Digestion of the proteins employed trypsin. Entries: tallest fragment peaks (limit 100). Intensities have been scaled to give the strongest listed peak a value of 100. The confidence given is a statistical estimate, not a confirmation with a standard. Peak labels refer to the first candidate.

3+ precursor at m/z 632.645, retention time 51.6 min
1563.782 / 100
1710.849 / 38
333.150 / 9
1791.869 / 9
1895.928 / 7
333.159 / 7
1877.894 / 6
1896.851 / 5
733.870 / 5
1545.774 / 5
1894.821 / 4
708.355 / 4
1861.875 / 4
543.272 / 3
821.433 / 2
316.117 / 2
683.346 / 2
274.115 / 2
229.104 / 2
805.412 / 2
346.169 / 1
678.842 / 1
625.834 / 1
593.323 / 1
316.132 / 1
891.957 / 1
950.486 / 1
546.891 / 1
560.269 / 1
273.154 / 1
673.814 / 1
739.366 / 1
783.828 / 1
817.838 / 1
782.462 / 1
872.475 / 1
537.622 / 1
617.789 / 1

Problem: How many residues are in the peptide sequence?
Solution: Length: 17 residues.

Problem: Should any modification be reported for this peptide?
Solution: No, nothing to report.

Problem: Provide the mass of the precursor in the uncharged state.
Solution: Neutral mass = 3 × (m/z − 1.00728) = 1894.913 Da.

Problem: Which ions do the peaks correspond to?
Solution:
593.32  y5
708.36  y6 +D
821.43  y7 +L
950.49  y8 +E
625.83  y11 2+ +TKA
683.35  y12 2+ +D
733.87  y13 2+ +T
1563.78  y14 +P
1710.85  y15 +F
333.16  b3 +NAF
346.17  y6-NH3 2+
1545.77  y14-H2O
316.13  b3-NH3
1895.93  parent
543.27  int PTDTK

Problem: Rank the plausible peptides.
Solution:
  NAFPTDTKAELDFVEAK (0.99)

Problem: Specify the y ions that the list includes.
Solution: y5, y6, y7, y8, y11, y12, y13, y14 and y15.